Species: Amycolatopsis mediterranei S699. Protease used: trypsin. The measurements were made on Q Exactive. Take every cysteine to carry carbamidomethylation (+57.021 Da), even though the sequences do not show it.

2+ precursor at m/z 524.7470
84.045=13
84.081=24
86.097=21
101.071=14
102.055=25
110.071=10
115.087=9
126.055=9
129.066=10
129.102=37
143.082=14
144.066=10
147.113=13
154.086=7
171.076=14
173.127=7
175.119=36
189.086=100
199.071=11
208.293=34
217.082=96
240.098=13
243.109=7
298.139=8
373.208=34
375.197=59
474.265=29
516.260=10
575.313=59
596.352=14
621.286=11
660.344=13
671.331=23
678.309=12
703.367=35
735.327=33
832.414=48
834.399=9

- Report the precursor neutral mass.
  Taking the proton mass 1.00728 off the m/z and then multiplying by 2 gives 1047.479 Da.

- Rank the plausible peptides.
  SEEQTVAER
Posterior probability: 99%

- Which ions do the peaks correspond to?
  175.119,y1
375.197,y3
474.265,y4
575.313,y5
703.367,y6
832.414,y7
217.082,b2
199.071,b2-H2O
189.086,a2
84.045,E-H2O immonium
101.071,Q immonium
102.055,E immonium
Another precursor seems to contribute: DTVNTM(ox)PEK (2+), giving y1 147.113, y3 373.208, y5 621.286, y6 735.327, y7 834.399